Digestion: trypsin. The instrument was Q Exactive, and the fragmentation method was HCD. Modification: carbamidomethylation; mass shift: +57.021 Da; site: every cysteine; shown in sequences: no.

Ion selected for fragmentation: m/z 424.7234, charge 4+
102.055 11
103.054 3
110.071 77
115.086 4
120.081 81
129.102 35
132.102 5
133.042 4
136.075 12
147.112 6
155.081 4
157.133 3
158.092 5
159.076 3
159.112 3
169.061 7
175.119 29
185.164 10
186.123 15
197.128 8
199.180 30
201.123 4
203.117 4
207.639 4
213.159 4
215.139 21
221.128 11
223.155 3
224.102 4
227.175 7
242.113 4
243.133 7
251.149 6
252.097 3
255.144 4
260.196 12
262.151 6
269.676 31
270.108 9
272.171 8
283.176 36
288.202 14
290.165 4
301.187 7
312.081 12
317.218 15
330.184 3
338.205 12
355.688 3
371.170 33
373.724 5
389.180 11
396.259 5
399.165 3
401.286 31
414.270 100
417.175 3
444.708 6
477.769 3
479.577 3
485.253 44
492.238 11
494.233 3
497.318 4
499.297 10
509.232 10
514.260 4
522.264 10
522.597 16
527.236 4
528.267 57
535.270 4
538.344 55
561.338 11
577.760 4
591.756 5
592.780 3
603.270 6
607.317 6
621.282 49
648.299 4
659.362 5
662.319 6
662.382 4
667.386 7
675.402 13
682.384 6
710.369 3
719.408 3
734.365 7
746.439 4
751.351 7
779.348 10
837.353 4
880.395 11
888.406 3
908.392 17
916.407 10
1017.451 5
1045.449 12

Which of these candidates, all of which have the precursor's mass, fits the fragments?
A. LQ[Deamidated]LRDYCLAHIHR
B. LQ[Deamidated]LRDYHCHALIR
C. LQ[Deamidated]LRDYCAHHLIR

Option C. Match counts for b and y ions: 8 for A, 9 for B and 15 for C.

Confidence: 0.98
Assigned peaks: 110.071 is immonium H, 133.042 is immonium C(cam), 136.075 is immonium Y, 158.092 is y1-NH3, 175.119 is y1, 215.139 is a2, 243.133 is b2, 269.676 is y4²⁺, 288.202 is y2, 338.205 is y5²⁺, 373.724 is y6²⁺, 401.286 is y3, 485.253 is y11³⁺, 514.260 is internal Q[Deamidated]LRD, 528.267 is y12³⁺, 535.270 is y8²⁺, 538.344 is y4, 592.780 is y9²⁺, 648.299 is b10²⁺, 662.319 is y10-NH3²⁺, 675.402 is y5, 746.439 is y6